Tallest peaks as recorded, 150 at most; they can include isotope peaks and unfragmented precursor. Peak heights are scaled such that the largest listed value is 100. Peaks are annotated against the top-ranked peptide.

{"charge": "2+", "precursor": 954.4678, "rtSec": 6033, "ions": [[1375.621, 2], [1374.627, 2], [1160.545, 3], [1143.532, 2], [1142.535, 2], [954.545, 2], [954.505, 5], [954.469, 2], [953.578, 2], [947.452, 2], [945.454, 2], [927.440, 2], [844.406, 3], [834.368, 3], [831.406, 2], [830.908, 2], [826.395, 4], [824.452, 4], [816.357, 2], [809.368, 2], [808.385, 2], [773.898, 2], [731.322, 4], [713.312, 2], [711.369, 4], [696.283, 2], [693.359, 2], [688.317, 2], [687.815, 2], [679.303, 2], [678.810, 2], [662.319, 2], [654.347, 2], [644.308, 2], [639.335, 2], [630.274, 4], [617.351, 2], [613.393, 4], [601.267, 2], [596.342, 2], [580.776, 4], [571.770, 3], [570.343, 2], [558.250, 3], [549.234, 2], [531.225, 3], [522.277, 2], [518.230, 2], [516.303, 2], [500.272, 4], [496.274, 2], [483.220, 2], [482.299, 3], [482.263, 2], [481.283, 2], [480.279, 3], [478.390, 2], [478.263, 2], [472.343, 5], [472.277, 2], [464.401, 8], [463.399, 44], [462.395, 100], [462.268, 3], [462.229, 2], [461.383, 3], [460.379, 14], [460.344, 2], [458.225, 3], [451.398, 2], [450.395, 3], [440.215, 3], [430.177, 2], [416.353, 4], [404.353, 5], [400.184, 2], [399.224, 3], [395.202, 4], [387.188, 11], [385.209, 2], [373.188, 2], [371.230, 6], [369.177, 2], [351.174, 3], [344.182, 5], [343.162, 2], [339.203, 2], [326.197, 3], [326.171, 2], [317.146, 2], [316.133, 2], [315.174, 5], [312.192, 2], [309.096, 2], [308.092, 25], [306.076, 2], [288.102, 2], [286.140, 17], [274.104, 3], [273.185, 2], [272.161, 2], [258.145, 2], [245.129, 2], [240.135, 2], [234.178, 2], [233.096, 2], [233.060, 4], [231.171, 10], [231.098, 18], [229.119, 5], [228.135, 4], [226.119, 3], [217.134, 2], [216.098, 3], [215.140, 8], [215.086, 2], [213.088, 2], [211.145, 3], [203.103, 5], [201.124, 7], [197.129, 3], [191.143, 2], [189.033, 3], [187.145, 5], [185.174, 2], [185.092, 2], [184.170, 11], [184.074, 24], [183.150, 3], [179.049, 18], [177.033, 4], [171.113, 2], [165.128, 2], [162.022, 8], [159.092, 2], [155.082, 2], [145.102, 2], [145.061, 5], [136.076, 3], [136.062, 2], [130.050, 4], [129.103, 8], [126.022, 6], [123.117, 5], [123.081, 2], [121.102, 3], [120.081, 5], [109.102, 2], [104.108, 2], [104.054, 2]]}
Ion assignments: 104.054 imm(M), 203.103 a2, 213.088 b2-H2O, 231.098 b2, 231.171 y2, 326.171 b3-H2O, 344.182 b3, 385.209 y4-H2O, 440.215 b4-H2O, 458.225 b4, 516.303 y5, 617.351 y6, 630.274 b6, 713.312 b7-H2O, 731.322 b7, 826.395 b8-H2O, 844.406 b8, 927.440 b9-H2O, 945.454 b9, 954.469 prec²⁺, 1142.535 b11-H2O, 1143.532 b11-H2O M+1, 1160.545 b11, 1374.627 b13-H2O, 1375.621 b13-H2O M+1
Plausible peptides:
1. TELNGDTITNTMTLGDIV (fairly high, 90%)
PTMs: none | Monoisotopic mass: 1906.9194 Da | Precursor error: +0.9 ppm | Bond coverage: 11 of 17 | Observed mass: 1906.921 Da | Residues the ladder does not order: T1-E2, G5-D6, N10-T11, L14-D16, I17-V18

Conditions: organism=Mus musculus. Sample details: material: liver; strain: C57BL/KS; genotype: Lepr db/+; health: lean control; time: age 15 weeks. Was there a digestion step? No, the peptides were measured without protease treatment. The fragments were produced by HCD.